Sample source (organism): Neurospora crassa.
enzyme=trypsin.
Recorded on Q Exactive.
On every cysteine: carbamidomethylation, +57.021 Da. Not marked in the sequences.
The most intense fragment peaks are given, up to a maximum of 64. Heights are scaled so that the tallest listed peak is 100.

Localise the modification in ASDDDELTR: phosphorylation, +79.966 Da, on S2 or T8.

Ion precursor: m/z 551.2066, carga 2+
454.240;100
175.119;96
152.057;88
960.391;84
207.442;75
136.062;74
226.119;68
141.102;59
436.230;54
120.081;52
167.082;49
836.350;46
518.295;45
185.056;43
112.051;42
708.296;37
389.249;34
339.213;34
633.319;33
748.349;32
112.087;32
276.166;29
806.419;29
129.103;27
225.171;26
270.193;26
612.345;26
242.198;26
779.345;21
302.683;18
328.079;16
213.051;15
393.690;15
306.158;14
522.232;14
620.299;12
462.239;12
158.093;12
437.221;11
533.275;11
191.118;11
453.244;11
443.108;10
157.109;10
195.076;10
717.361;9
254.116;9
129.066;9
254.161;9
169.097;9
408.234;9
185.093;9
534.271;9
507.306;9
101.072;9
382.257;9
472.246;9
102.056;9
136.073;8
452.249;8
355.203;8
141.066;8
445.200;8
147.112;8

It is S2, and not T8, that fits y3 at 389.249, y4 at 518.295 and y5 at 633.319. The modification resides on S2; written in full, AS(ph)DDDELTR.

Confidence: high
Fragment annotation: 102.06 imm E, 112.09 imm R-NH3, 141.07 b2-H3PO4, 157.11 y1-H2O, 158.09 y1-NH3, 175.12 y1, 276.17 y2, 389.25 y3, 518.30 y4, 633.32 y5, 748.35 y6